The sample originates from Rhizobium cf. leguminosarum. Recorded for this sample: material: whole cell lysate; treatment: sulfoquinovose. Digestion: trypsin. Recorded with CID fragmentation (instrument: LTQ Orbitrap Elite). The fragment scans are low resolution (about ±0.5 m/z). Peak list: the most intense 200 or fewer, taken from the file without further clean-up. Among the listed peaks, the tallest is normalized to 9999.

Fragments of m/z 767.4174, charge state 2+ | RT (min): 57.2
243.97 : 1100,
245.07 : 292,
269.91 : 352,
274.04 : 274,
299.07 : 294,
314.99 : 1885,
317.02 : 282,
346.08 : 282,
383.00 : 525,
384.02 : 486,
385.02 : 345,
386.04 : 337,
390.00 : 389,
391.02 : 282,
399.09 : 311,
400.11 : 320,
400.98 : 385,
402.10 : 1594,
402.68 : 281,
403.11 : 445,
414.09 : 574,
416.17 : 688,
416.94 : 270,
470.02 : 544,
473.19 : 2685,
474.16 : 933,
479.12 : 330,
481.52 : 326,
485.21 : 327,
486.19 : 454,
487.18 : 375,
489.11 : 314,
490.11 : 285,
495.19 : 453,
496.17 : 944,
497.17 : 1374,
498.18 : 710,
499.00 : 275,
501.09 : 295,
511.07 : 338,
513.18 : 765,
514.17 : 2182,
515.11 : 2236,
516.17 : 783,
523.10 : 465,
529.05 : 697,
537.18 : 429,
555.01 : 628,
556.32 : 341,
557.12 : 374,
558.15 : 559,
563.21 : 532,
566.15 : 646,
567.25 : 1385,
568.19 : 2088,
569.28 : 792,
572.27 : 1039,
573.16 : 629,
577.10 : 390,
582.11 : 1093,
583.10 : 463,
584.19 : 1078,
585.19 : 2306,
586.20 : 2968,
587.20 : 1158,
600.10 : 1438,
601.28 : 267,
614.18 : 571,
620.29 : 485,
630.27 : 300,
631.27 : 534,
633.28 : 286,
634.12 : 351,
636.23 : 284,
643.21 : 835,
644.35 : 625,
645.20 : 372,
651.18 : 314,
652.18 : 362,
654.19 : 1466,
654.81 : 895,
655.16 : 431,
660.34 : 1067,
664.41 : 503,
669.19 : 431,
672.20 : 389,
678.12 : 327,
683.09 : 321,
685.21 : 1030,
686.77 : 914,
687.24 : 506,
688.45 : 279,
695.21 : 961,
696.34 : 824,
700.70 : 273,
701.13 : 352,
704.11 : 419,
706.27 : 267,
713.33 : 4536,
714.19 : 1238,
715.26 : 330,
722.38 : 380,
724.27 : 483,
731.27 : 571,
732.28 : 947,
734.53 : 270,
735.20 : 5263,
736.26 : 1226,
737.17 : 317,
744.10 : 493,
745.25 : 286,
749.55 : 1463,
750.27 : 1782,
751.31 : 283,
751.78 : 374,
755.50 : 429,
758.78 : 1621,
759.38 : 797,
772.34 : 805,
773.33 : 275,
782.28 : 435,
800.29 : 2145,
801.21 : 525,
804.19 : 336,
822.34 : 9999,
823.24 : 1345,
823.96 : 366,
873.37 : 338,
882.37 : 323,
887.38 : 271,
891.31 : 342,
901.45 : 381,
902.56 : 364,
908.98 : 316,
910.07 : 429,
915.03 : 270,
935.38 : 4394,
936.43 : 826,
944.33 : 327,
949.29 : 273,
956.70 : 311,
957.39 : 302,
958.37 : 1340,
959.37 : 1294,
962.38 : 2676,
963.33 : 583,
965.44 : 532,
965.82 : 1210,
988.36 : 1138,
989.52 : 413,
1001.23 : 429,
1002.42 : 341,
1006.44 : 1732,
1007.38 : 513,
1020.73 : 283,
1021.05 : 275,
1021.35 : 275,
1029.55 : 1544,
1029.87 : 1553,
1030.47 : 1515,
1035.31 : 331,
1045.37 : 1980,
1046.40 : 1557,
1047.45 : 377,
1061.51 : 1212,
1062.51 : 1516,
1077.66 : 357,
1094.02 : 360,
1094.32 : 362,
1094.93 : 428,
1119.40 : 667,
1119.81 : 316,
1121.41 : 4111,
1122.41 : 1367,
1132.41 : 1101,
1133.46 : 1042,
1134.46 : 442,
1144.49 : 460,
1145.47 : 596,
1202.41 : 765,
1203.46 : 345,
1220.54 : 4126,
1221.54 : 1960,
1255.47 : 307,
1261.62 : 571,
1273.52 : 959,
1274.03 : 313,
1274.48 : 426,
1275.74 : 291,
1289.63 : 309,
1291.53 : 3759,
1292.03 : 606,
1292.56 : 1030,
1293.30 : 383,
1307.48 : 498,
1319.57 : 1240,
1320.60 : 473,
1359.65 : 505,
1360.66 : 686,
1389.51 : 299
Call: IIYVSGEEAVAQVR
Match probability: 0.90
Monoisotopic mass: 1532.8199 Da | Error: +0.3 ppm | Cleavages seen: 12 of 13 | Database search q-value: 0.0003 | Order taken from the database: none
Annotation: y2 (274.04), y3 (402.10), y4 (473.19), y5 (572.27), y6 (643.21), y7 (772.34), y8 (901.45), y9 (958.37), y10 (1045.37), y11 (1144.49), y12²⁺ (654.19), b6 (633.28), b8 (891.31), b9 (962.38), b10 (1061.51), b11 (1132.41), b13 (1359.65), b8-H2O (873.37), b9-H2O (944.33), y4 13C (474.16), y7 13C (773.33), b9 13C (963.33), y10 13C (1046.40)